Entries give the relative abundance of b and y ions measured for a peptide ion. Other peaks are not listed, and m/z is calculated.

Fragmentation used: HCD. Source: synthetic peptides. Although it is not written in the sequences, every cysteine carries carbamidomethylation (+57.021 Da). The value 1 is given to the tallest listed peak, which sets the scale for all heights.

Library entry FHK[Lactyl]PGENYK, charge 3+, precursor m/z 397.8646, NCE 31
143.071 ; intensité 0.03 <b(2)++>
147.113 ; intensité 0.85 <y(1)>
285.135 ; intensité 0.94 <b(2)>
291.655 ; intensité 0.04 <b(4)++>
310.176 ; intensité 0.21 <y(2)>
320.166 ; intensité 0.10 <b(5)++>
354.172 ; intensité 0.16 <y(6)++>
384.687 ; intensité 0.02 <b(6)++>
424.219 ; intensité 0.26 <y(3)>
454.230 ; intensité 0.06 <y(7)++>
485.251 ; intensité 1.00 <b(3)>
522.759 ; intensité 0.04 <y(8)++>
553.262 ; intensité 0.13 <y(4)>
582.303 ; intensité 0.04 <b(4)>
610.283 ; intensité 0.30 <y(5)>
639.325 ; intensité 0.14 <b(5)>
707.336 ; intensité 0.18 <y(6)>
768.367 ; intensité 0.04 <b(6)>
907.452 ; intensité 0.01 <y(7)>

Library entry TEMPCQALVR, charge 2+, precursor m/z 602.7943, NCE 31
175.119 ; intensité 0.10 <y(1)>
231.098 ; intensité 0.87 <b(2)>
274.187 ; intensité 0.03 <y(2)>
293.687 ; intensité 0.01 <y(5)++>
362.138 ; intensité 0.03 <b(3)>
373.703 ; intensité 0.03 <y(6)++>
387.271 ; intensité 0.03 <y(3)>
422.229 ; intensité 0.62 <y(7)++>
458.309 ; intensité 0.06 <y(4)>
487.749 ; intensité 0.16 <y(8)++>
586.367 ; intensité 0.12 <y(5)>
619.221 ; intensité 0.01 <b(5)>
746.398 ; intensité 0.16 <y(6)>
843.451 ; intensité 1.00 <y(7)>
931.401 ; intensité 0.01 <b(8)>
974.491 ; intensité 0.20 <y(8)>
1030.470 ; intensité 0.01 <b(9)>
1103.534 ; intensité 0.01 <y(9)>

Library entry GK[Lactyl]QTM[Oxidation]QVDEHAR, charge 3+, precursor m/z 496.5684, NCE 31
175.119 ; intensité 0.41 <y(1)>
192.111 ; intensité 0.02 <y(3)++>
244.129 ; intensité 0.01 <b(4)++>
246.156 ; intensité 0.25 <y(2)>
256.632 ; intensité 0.07 <y(4)++>
258.145 ; intensité 0.85 <b(2)>
314.146 ; intensité 0.05 <y(5)++>
317.647 ; intensité 0.04 <b(5)++>
363.680 ; intensité 0.02 <y(6)++>
381.676 ; intensité 0.02 <b(6)++>
383.215 ; intensité 0.43 <y(3)>
386.203 ; intensité 0.12 <b(3)>
427.709 ; intensité 0.06 <y(7)++>
431.210 ; intensité 0.05 <b(7)++>
487.251 ; intensité 0.16 <b(4)>
501.227 ; intensité 0.16 <y(8)++>
512.258 ; intensité 0.49 <y(4)>
551.751 ; intensité 0.31 <y(9)++>
615.780 ; intensité 0.08 <y(10)++>
621.775 ; intensité 0.12 <b(10)++>
627.284 ; intensité 1.00 <y(5)>
634.286 ; intensité 0.03 <b(5)>
657.293 ; intensité 0.01 <b(11)++>
726.353 ; intensité 0.46 <y(6)>
762.345 ; intensité 0.09 <b(6)>
854.411 ; intensité 0.32 <y(7)>
1001.447 ; intensité 0.10 <y(8)>
1102.495 ; intensité 0.01 <y(9)>

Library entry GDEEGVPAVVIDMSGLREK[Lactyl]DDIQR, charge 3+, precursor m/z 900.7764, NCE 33
173.056 ; intensité 0.06 <b(2)>
175.119 ; intensité 0.15 <y(1)>
302.098 ; intensité 0.04 <b(3)>
303.178 ; intensité 0.02 <y(2)>
416.262 ; intensité 0.14 <y(3)>
431.141 ; intensité 0.03 <b(4)>
488.162 ; intensité 0.04 <b(5)>
531.289 ; intensité 0.13 <y(4)>
587.231 ; intensité 0.03 <b(6)>
760.380 ; intensité 0.19 <y(12)++>
817.894 ; intensité 0.02 <y(13)++>
923.970 ; intensité 0.08 <y(15)++>
973.504 ; intensité 0.03 <y(16)++>
975.474 ; intensité 0.03 <y(7)>
1009.023 ; intensité 0.02 <y(17)++>
1057.549 ; intensité 1.00 <y(18)++>
1107.083 ; intensité 0.02 <y(19)++>
1135.594 ; intensité 0.10 <y(20)++>
1200.115 ; intensité 0.02 <y(21)++>

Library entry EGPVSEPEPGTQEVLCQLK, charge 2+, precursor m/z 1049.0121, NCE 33
147.113 ; intensité 0.07 <y(1)>
187.071 ; intensité 0.08 <b(2)>
260.197 ; intensité 0.07 <y(2)>
284.124 ; intensité 0.19 <b(3)>
383.193 ; intensité 0.07 <b(4)>
470.225 ; intensité 0.04 <b(5)>
548.286 ; intensité 0.24 <y(4)>
599.267 ; intensité 0.16 <b(6)>
636.834 ; intensité 0.32 <y(11)++>
661.370 ; intensité 0.28 <y(5)>
696.320 ; intensité 0.04 <b(7)>
749.882 ; intensité 0.06 <y(13)++>
760.439 ; intensité 0.15 <y(6)>
825.362 ; intensité 0.07 <b(8)>
889.481 ; intensité 0.10 <y(7)>
955.980 ; intensité 0.04 <y(17)++>
1017.540 ; intensité 0.08 <y(8)>
1175.609 ; intensité 0.05 <y(10)>
1272.662 ; intensité 0.97 <y(11)>
1401.704 ; intensité 0.04 <y(12)>
1498.757 ; intensité 1.00 <y(13)>
1627.800 ; intensité 0.08 <y(14)>
1714.832 ; intensité 0.19 <y(15)>

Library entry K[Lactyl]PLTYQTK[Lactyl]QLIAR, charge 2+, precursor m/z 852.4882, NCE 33
175.119 ; intensité 0.29 <y(1)>
246.156 ; intensité 0.22 <y(2)>
298.176 ; intensité 0.37 <b(2)>
359.240 ; intensité 0.14 <y(3)>
411.260 ; intensité 0.92 <b(3)>
472.324 ; intensité 0.12 <y(4)>
512.308 ; intensité 0.15 <b(4)>
596.838 ; intensité 0.03 <y(9)++>
600.383 ; intensité 0.19 <y(5)>
675.371 ; intensité 0.05 <b(5)>
752.430 ; intensité 0.21 <y(12)++>
800.499 ; intensité 0.19 <y(6)>
901.547 ; intensité 0.49 <y(7)>
1029.605 ; intensité 0.67 <y(8)>
1192.668 ; intensité 0.86 <y(9)>
1293.716 ; intensité 1.00 <y(10)>
1406.800 ; intensité 0.51 <y(11)>
1503.853 ; intensité 0.32 <y(12)>

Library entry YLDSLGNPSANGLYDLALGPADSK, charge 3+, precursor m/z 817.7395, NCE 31
147.113 ; intensité 0.10 <y(1)>
234.145 ; intensité 0.20 <y(2)>
277.155 ; intensité 0.15 <b(2)>
349.172 ; intensité 0.15 <y(3)>
379.706 ; intensité 0.03 <y(8)++>
392.182 ; intensité 0.07 <b(3)>
420.209 ; intensité 0.01 <y(4)>
436.248 ; intensité 0.01 <y(9)++>
479.214 ; intensité 0.02 <b(4)>
517.262 ; intensité 0.19 <y(5)>
574.283 ; intensité 1.00 <y(6)>
575.293 ; intensité 0.12 <y(11)++>
592.298 ; intensité 0.04 <b(5)>
649.319 ; intensité 0.01 <b(6)>
687.367 ; intensité 0.28 <y(7)>
758.404 ; intensité 0.31 <y(8)>
763.362 ; intensité 0.28 <b(7)>
796.402 ; intensité 0.01 <y(16)++>
844.928 ; intensité 0.01 <y(17)++>
871.488 ; intensité 0.05 <y(9)>
947.447 ; intensité 0.01 <b(9)>
986.515 ; intensité 0.26 <y(10)>
1018.484 ; intensité 0.03 <b(10)>
1149.579 ; intensité 0.14 <y(11)>
1189.548 ; intensité 0.12 <b(12)>
1302.632 ; intensité 0.01 <b(13)>
1319.684 ; intensité 0.02 <y(13)>
1591.796 ; intensité 0.01 <y(16)>

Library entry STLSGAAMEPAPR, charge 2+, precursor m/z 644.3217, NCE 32
175.119 ; intensité 0.99 <y(1)>
189.087 ; intensité 0.48 <b(2)>
272.172 ; intensité 0.47 <y(2)>
302.171 ; intensité 0.14 <b(3)>
386.195 ; intensité 0.27 <y(7)++>
440.262 ; intensité 0.82 <y(4)>
517.262 ; intensité 0.05 <b(6)>
569.304 ; intensité 0.32 <y(5)>
700.345 ; intensité 0.72 <y(6)>
771.382 ; intensité 0.92 <y(7)>
842.419 ; intensité 0.17 <y(8)>
899.440 ; intensité 0.63 <y(9)>
986.472 ; intensité 1.00 <y(10)>
1099.556 ; intensité 0.15 <y(11)>

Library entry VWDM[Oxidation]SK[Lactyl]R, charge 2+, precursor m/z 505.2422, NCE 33
175.119 ; intensité 0.24 <y(1)>
286.155 ; intensité 0.17 <b(2)>
375.235 ; intensité 0.03 <y(2)>
401.182 ; intensité 0.04 <b(3)>
455.708 ; intensité 0.08 <y(6)++>
462.267 ; intensité 0.13 <y(3)>
609.302 ; intensité 0.25 <y(4)>
635.249 ; intensité 0.01 <b(5)>
724.329 ; intensité 1.00 <y(5)>
910.409 ; intensité 0.26 <y(6)>